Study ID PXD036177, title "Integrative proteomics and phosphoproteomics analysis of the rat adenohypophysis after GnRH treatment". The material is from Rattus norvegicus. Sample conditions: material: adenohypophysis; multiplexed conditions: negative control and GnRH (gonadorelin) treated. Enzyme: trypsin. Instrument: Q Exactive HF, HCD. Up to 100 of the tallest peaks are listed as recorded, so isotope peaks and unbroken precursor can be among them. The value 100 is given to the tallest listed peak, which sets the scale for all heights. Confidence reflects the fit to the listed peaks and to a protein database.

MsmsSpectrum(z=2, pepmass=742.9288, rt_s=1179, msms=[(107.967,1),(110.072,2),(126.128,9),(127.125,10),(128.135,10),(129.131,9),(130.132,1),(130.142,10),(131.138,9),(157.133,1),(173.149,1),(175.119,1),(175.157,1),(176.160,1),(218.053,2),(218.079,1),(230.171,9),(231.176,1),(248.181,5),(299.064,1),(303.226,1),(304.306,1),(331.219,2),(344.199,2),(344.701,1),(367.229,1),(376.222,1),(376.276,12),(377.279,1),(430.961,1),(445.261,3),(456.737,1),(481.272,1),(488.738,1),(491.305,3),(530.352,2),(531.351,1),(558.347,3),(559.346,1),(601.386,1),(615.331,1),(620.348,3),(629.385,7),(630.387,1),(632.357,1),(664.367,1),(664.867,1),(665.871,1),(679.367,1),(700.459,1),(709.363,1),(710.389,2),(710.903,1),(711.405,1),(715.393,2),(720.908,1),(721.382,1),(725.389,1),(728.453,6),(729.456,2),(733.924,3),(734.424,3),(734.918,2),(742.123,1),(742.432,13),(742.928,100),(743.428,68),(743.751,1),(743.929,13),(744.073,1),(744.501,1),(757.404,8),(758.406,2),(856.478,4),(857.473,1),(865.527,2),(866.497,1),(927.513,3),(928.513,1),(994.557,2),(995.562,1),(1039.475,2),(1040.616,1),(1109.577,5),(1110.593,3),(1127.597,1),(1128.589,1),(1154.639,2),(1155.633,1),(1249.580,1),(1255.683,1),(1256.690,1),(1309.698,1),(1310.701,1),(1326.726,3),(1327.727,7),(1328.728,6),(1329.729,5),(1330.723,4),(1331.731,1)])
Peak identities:
m/z 376.276: y1
m/z 491.305: y2
m/z 620.348: y3
m/z 757.404: y4
m/z 856.478: y5
m/z 927.513: y6
m/z 1154.639: y8
m/z 331.219: b1
m/z 445.261: b2
m/z 558.347: b3
m/z 629.385: b4
m/z 728.453: b5
m/z 994.557: b7
m/z 1109.577: b8
m/z 303.226: a1
m/z 530.352: a3
m/z 601.386: a4
m/z 700.459: a5
m/z 733.924: prec-H2O++
m/z 734.424: prec-NH3++
m/z 742.928: prec++
m/z 110.072: imm(H)
m/z 230.171: cleaved tag
m/z 126.128: reporter ion
m/z 127.125: reporter ion
m/z 128.135: reporter ion
m/z 129.131: reporter ion
m/z 130.132: reporter ion
m/z 130.142: reporter ion
m/z 131.138: reporter ion
m/z 231.176: cleaved tag isotope
m/z 377.279: y1 isotope
m/z 531.351: a3 isotope
m/z 559.346: b3 isotope
m/z 630.387: b4 isotope
m/z 729.456: b5 isotope
m/z 743.428: prec++ isotope
m/z 743.929: prec++ 2nd isotope
m/z 758.406: y4 isotope
m/z 928.513: y6 isotope
m/z 995.562: b7 isotope
m/z 1155.633: y8 isotope
First choice: [TMT6plex]-TNLAVHEDK[TMT6plex]
Estimated confidence: almost certain, 99%
PTMs: a TMT 6/10/11-plex tag on the N-terminus and a TMT 6/10/11-plex tag on K9
Calculated monoisotopic mass: 1483.8400 Da
Precursor mass error: +2.0 ppm
Share of listed intensity explained: 78%
Bonds covered: 8 of 8
Protein: Kinesin heavy chain isoform 5C (Kif5c, P56536)
Protein positions: 152-160
Precursor neutral mass: 1483.843 Da